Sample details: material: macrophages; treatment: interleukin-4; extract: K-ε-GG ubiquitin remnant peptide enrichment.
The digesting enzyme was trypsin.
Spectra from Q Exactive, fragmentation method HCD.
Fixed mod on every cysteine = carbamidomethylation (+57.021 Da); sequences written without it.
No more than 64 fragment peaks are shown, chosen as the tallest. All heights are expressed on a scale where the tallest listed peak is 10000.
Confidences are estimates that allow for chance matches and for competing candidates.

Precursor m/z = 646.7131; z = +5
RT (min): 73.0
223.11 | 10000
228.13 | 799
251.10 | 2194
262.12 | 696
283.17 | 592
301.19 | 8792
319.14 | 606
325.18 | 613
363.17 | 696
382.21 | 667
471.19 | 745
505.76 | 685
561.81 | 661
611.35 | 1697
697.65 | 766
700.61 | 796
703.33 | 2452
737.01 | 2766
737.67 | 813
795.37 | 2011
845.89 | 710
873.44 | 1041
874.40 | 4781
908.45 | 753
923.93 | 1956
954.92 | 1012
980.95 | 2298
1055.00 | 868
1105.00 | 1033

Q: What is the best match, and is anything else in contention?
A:
* SYYGPLNLLTFNVGYHNEHHDFPNVPGK (confidence 0.99)

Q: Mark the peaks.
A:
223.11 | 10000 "a2"
228.13 | 799 "int LN"
251.10 | 2194 "b2"
262.12 | 696 "int FN"
283.17 | 592 "y3-H2O"
301.19 | 8792 "y3"
319.14 | 606 "unknown"
325.18 | 613 "int PLN"
363.17 | 696 "int TFN"
382.21 | 667 "unknown"
471.19 | 745 "b4"
505.76 | 685 "y9 2+"
561.81 | 661 "unknown"
611.35 | 1697 "y6"
697.65 | 766 "unknown"
700.61 | 796 "unknown"
703.33 | 2452 "y18 3+"
737.01 | 2766 "y19 3+"
737.67 | 813 "unknown"
795.37 | 2011 "b7"
845.89 | 710 "y14 2+"
873.44 | 1041 "y8"
874.40 | 4781 "y15 2+"
908.45 | 753 "b8"
923.93 | 1956 "y16 2+"
954.92 | 1012 "unknown"
980.95 | 2298 "y17 2+"
1055.00 | 868 "unknown"
1105.00 | 1033 "y19 2+"

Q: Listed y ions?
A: y3, y6, y8, y9, y14, y15, y16, y17, y18 and y19.

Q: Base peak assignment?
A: m/z: 223.11 | Ion: a2 | Description: the first 2 residues (SY), charge 1+, minus CO

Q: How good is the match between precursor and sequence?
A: theoretical_mz=646.7156; error=-3.9 ppm.

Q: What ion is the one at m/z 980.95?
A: What appears at m/z 980.95 is y17 2+, namely the last 17 residues (NVGYHNEHHDFPNVPGK), charge 2+.